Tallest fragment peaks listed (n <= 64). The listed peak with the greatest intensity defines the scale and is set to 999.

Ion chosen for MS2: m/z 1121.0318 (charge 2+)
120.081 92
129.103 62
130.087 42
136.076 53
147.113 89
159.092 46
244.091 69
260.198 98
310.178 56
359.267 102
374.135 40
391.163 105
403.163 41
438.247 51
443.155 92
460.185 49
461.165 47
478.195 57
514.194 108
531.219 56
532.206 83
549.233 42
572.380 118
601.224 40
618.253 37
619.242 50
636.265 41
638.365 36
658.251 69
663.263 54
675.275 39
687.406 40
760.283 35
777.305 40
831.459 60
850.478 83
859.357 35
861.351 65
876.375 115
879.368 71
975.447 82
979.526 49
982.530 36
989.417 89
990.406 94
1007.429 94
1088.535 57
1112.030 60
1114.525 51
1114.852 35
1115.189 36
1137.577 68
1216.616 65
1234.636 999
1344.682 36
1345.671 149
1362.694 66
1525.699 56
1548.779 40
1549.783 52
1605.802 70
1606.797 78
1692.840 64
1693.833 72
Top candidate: QDFSASGWQPGTEYDNVVLK
How sure: 99%
Mods: none; Molecular formula: C100H145N25O34; Calculated mass: 2240.0386 Da; Precursor error: +4.7 ppm; Share of listed intensity explained: 76%; Bond coverage: 15 of 19; From protein: Docking protein 2 (DOK2, O60496); Position in protein: 389-408; Residues the ladder does not order: Q1-D2, G11-E13, N16-V17
Peak assignments:
1234.636 → y11
1345.671 → y12-NH3
572.380 → y5
391.163 → b3
359.267 → y3
260.198 → y2
990.406 → b9-NH3
1007.429 → b9
120.081 → Imm-F
147.113 → y1
989.417 → b9-H2O
850.478 → y7
532.206 → b5-NH3
1606.797 → y14 isotope
1693.833 → y15 isotope
879.368 → b8
1605.802 → y14
244.091 → b2
1137.577 → y10
1362.694 → y12
861.351 → b8-H2O
1216.616 → y11-H2O
1692.840 → y15
129.103 → y1-H2O
1112.030 → p-H2O++
478.195 → b4
531.219 → b5-H2O
663.263 → int. PGTEYD
136.076 → Imm-Y
1549.783 → y13 isotope
619.242 → b6-NH3
460.185 → b4-H2O
461.165 → b4-NH3
159.092 → Imm-W
549.233 → b5
130.087 → y1-NH3
636.265 → b6
374.135 → b3-NH3
1548.779 → y13
687.406 → y6
675.275 → b7-H2O
618.253 → b6-H2O
1344.682 → y12-H2O

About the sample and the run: Organism of origin: Homo sapiens. Fragmentation type: HCD.